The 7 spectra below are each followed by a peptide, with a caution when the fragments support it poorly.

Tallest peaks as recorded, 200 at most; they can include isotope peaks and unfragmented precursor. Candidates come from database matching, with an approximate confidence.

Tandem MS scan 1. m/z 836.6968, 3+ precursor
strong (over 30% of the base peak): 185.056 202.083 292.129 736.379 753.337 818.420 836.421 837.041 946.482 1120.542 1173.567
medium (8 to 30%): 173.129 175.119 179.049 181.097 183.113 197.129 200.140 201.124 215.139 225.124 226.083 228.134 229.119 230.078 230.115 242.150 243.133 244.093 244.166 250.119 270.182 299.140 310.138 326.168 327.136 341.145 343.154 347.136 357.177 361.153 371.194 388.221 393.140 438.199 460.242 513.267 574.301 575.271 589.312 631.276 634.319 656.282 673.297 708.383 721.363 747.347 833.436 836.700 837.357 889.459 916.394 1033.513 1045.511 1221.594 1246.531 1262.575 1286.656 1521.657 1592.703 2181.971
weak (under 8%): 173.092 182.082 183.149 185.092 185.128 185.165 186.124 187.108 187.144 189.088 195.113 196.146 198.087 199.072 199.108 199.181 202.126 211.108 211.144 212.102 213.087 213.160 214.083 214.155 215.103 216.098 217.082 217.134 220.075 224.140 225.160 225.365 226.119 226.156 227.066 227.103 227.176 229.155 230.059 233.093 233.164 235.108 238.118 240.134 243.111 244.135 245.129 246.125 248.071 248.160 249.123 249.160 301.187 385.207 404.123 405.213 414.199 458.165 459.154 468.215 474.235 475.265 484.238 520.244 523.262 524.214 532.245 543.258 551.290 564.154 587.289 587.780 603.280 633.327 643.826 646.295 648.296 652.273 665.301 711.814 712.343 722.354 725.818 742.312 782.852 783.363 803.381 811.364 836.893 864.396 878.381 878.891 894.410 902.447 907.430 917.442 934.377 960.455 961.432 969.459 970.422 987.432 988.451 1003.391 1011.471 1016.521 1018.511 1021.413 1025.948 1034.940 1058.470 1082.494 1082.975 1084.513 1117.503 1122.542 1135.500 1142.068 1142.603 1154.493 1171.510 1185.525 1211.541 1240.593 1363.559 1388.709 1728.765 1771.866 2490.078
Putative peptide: YYLESILNPDGFAAYPC(+57.02)ASYR, carrying a calcium ion in place of two protons (+37.947 Da) at an undetermined site (prob. 40%) or none of these (prob. 60%)
Peak identities:
* 175.119 = y1
* 299.140 = a2
* 327.136 = b2
* 603.280 = y10++
* 656.282 = b5
* 753.337 = y6
* 836.700 = parent+++
* 837.041 = parent+++ iso1
* 916.394 = y7
* 961.432 = y17-H2O++
* 970.422 = y17++
* 987.432 = y8
* 1025.948 = y18-H2O++
* 1034.940 = y18++
* 1058.470 = y9
* 1082.494 = y19-H2O++
* 1082.975 = y19-NH3++
* 1246.531 = b10
* 1262.575 = y11
* 1521.657 = b13
* 1592.703 = b14
* 2181.971 = y19

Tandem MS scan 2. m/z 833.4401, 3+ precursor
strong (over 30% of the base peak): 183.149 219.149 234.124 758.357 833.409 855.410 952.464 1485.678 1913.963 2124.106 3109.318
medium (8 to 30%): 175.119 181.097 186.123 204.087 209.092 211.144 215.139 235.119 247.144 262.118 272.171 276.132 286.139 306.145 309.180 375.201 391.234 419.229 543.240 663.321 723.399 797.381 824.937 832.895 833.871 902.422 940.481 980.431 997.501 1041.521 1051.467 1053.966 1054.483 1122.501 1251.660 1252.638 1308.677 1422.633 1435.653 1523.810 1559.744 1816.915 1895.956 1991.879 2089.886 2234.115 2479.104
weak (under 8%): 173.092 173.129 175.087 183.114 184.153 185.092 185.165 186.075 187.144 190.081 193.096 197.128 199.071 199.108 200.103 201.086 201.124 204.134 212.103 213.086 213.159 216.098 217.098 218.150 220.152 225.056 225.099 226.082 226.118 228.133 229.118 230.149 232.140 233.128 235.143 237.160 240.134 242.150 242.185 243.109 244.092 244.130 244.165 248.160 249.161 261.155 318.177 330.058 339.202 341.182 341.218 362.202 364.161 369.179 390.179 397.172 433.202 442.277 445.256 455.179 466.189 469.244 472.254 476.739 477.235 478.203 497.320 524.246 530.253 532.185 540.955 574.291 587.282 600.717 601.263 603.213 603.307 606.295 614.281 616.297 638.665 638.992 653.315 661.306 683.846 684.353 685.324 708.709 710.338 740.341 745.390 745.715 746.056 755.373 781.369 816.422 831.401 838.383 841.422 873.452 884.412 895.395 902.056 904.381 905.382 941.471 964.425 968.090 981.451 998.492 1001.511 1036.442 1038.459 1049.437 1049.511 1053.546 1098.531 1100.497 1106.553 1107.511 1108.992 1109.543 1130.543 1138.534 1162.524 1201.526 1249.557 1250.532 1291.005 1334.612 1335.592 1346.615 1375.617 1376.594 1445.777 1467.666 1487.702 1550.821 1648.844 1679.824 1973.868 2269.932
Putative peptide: unidentified

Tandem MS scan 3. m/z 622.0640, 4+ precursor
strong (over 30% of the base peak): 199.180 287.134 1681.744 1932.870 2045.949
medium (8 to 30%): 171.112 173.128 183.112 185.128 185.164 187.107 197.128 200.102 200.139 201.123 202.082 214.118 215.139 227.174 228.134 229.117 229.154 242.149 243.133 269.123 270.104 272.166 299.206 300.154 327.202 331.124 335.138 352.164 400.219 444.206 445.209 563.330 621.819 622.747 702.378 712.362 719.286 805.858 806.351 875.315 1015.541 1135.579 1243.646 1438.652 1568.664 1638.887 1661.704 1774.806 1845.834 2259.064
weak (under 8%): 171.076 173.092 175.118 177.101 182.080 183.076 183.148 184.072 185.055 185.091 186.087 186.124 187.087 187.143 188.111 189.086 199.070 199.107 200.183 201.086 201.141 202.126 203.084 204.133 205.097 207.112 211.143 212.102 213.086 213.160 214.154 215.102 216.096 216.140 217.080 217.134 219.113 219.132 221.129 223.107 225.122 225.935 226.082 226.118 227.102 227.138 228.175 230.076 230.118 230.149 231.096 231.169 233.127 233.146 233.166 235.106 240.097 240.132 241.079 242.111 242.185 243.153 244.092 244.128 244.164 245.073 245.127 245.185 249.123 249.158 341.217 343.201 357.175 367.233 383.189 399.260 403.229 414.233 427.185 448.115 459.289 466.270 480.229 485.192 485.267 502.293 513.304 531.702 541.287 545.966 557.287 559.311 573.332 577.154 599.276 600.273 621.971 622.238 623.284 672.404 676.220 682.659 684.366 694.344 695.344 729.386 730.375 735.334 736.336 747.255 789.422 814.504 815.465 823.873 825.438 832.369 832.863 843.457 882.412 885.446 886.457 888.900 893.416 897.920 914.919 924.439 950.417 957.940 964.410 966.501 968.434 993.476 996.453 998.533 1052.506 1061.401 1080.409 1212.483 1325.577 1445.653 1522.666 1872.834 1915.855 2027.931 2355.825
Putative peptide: ILGGVISAISEAAAQYNPEPPPPR plus a calcium ion in place of two protons (+37.947 Da), site not determined (prob. 40%) or none of these (prob. 60%)
Peak identities:
* 175.118 = y1
* 199.180 = a2
* 200.183 = a2 iso1
* 214.118 = int GGV
* 227.174 = b2
* 228.134 = int LGG
* 327.202 = int LGGV
* 341.217 = b4
* 563.330 = y5
* 957.940 = y18-H2O++
* 1445.653 = y13
* 1661.704 = y15
* 1774.806 = y16
* 1845.834 = y17
* 1915.855 = y18-NH3
* 1932.870 = y18
* 2027.931 = y19-H2O
* 2045.949 = y19
* 2259.064 = y22

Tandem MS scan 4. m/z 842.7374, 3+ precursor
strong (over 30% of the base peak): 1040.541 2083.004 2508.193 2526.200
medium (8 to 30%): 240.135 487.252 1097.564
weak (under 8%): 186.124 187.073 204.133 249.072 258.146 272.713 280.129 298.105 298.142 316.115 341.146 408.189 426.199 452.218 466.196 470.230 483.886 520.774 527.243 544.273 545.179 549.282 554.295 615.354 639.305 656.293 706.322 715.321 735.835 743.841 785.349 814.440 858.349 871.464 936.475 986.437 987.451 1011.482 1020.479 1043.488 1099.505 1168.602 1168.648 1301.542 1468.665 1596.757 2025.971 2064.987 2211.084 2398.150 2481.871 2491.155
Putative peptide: EGEKPDEKE(+57.02)SGDKPEAQKPNEK (prob. 10%) or EGEKPDEK(+57.02)ESGDKPEAQKPNEK (prob. 10%) or EGEKPDEKESGDK(+57.02)PEAQKPNEK (prob. 5%) or EGEKPDE(+57.02)KESGDKPEAQKPNEK (prob. 5%) or none of these (prob. 70%)
The site of the modification is ambiguous.
Peak identities under the best match:
* 187.073 = b2
* 258.146 = y2-H2O
* 280.129 = int PEA-H2O
* 298.105 = b3-H2O
* 298.142 = int PEA
* 316.115 = b3
* 341.146 = int PNE
* 426.199 = b4-H2O
* 470.230 = y4-NH3
* 487.252 = y4
* 520.774 = y9++
* 554.295 = int PEAQK
* 615.354 = y5
* 656.293 = b6
* 743.841 = b13++
* 814.440 = y7
* 1011.482 = b18-H2O++
* 1020.479 = b18++
* 1040.541 = y9
* 1099.505 = b9
* 1168.648 = y10
* 1468.665 = b13-H2O
* 1596.757 = y14-NH3
* 2064.987 = y18-H2O
* 2083.004 = y18
* 2211.084 = y19
* 2526.200 = parent

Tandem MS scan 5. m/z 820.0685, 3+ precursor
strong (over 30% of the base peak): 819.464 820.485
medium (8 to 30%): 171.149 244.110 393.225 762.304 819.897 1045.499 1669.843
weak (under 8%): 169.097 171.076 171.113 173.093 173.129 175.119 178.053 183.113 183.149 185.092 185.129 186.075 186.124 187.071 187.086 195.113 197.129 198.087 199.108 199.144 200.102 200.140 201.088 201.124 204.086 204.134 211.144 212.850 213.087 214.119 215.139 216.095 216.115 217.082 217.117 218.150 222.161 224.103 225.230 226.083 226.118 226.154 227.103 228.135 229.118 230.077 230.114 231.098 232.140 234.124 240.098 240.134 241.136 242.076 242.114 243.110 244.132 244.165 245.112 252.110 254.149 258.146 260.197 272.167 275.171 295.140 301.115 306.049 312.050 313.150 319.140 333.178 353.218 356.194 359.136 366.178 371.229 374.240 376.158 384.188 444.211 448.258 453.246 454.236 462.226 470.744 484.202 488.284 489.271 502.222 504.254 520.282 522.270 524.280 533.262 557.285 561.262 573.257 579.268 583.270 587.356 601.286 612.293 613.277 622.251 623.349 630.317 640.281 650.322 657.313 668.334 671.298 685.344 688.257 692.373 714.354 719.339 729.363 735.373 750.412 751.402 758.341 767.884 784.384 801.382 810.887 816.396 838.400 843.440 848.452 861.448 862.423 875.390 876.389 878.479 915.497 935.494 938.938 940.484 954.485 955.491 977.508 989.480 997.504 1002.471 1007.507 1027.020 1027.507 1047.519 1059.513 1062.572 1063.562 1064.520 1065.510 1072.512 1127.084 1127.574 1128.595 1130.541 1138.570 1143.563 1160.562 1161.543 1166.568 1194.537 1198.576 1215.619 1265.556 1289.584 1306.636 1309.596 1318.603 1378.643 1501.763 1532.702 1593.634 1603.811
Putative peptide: VVVGEHNLSQ(+0.98)NDGTEQYVNVQK (prob. 45%) or VVVGEHNLSQN(+0.98)DGTEQYVNVQK (prob. 35%) or VVVGEHNLSQNDGTEQYVNVQK isolated at M+1 (prob. 20%)
Peak identities under the best match:
* 171.149 = a2
* 199.144 = b2
* 258.146 = y2-NH3
* 275.171 = y2
* 374.240 = y3
* 488.284 = y4
* 504.254 = y8++
* 587.356 = y5
* 735.373 = b7
* 750.412 = y6
* 848.452 = b8
* 861.448 = y7-NH3
* 862.423 = y15++
* 878.479 = y7
* 935.494 = b9
* 1007.507 = y8
* 1047.519 = b10-NH3
* 1064.520 = b10
* 1130.541 = y20++
* 1160.562 = b11-H2O
* 1161.543 = b11-NH3

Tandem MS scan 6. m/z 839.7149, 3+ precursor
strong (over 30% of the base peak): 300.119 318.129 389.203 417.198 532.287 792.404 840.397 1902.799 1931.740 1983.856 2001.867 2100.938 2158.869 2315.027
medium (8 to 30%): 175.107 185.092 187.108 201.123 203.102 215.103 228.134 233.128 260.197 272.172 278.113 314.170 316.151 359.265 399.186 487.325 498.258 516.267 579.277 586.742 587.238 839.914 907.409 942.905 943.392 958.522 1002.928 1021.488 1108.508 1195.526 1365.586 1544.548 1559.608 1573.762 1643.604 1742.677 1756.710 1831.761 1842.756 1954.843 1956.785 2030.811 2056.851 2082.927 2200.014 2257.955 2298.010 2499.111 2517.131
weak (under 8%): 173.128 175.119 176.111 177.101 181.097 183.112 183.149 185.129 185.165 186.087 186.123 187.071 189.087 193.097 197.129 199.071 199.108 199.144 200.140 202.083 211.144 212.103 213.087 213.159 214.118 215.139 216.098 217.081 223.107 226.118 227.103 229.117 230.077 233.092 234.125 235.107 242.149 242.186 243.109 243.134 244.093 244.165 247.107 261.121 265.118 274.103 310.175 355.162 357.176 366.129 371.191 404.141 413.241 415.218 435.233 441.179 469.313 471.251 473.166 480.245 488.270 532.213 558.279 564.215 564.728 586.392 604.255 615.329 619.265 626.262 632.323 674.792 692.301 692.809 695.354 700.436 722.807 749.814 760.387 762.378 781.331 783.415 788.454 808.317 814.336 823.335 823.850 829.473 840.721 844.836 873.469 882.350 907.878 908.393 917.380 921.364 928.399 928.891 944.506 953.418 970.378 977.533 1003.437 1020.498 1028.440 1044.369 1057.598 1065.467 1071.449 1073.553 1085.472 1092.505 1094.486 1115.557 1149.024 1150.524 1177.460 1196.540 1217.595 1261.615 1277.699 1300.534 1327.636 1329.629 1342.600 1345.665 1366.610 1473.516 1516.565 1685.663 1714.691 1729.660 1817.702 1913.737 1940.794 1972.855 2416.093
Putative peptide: TTDVVVAGEFDQGSDEENVQVLK with a calcium ion in place of two protons (+37.947 Da) (unlocalised) (prob. 90%)
Peak identities:
* 175.107 = a2
* 176.111 = a2 iso1
* 185.092 = b2-H2O
* 185.165 = int VL-CO
* 186.087 = int QG
* 186.123 = int NV-CO
* 187.108 = int DV-CO
* 189.087 = int TD-CO
* 199.071 = int TD-H2O
* 199.144 = int VV
* 200.140 = int VQ-CO
* 203.102 = b2
* 213.159 = int VL
* 214.118 = int NV
* 215.103 = int DV
* 216.098 = int DQ-CO
* 217.081 = int TD
* 228.134 = int VQ
* 242.186 = y2-H2O
* 244.093 = int DQ
* 244.165 = y4++
* 260.197 = y2
* 300.119 = b3-H2O
* 314.170 = int DVV
* 316.151 = int TDV
* 318.129 = b3
* 359.265 = y3
* 389.203 = a4
* 399.186 = b4-H2O
* 413.241 = int DVVV
* 415.218 = int TDVV
* 417.198 = b4
* 469.313 = y4-H2O
* 471.251 = y8-NH3++
* 487.325 = y4
* 488.270 = a5
* 498.258 = b5-H2O
* 516.267 = b5
* 586.392 = y5
* 615.329 = b6
* 700.436 = y6
* 829.473 = y7
* 907.878 = y16-NH3++
* 942.905 = y17-H2O++
* 943.392 = y17-NH3++
* 958.522 = y8
* 1073.553 = y9
* 1149.024 = y21-H2O++
* 1217.595 = y11
* 1300.534 = b12
* 1327.636 = y12-H2O
* 1345.665 = y12
* 1559.608 = b15
* 1817.702 = b17
* 1831.761 = y16
* 1902.799 = y17
* 1913.737 = b18-H2O
* 1931.740 = b18
* 1983.856 = y18-H2O
* 2001.867 = y18
* 2030.811 = b19
* 2082.927 = y19-H2O
* 2100.938 = y19
* 2158.869 = b20
* 2200.014 = y20
* 2257.955 = b21
* 2298.010 = y21-NH3
* 2315.027 = y21
* 2416.093 = y22
* 2517.131 = parent

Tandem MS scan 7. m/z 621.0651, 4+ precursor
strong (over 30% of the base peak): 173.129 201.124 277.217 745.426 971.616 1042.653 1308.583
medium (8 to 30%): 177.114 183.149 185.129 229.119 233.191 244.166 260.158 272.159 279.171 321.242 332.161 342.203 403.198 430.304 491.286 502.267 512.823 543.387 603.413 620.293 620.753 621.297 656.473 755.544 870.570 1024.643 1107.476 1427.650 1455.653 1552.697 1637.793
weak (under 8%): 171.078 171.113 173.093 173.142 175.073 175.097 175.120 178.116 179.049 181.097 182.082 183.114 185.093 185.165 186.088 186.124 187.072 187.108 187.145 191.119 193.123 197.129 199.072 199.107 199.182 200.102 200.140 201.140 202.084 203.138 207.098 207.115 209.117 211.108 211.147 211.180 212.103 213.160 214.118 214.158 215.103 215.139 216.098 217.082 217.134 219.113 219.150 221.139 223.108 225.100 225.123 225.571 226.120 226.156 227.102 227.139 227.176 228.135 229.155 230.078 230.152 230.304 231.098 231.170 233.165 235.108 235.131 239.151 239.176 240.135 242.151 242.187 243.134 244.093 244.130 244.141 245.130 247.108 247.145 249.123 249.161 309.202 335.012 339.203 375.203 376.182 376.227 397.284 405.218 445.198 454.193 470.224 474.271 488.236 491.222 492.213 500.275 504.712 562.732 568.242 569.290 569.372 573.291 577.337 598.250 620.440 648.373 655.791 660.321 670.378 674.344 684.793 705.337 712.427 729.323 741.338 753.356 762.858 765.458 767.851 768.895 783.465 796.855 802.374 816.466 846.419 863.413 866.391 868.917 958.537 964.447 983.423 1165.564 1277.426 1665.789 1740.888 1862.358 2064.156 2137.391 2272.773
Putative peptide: IAAFADAAVDPIDFPLAPAYAVPK plus a calcium ion in place of two protons (+37.947 Da), site not determined (prob. 40%) or none of these (prob. 60%)
Peak identities:
* 185.129 = b2
* 226.156 = y2-H2O
* 227.139 = y2-NH3
* 244.166 = y2
* 474.271 = b5
* 577.337 = y5
* 648.373 = y6
* 745.426 = y7
* 816.466 = y8
* 983.423 = b10
* 1308.583 = b13
* 1427.650 = a14
* 1455.653 = b14
* 1552.697 = b15
* 1637.793 = a16
* 1665.789 = b16

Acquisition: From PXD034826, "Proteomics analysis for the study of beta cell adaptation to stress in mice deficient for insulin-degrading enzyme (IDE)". Derived from Mus musculus. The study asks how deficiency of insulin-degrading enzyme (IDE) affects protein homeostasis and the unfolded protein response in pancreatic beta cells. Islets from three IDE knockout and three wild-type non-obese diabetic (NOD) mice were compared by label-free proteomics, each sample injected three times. Proteins were digested with trypsin. Recorded on timsTOF. Fragment peaks have been charge-reduced to 1+ wherever their charge could be determined.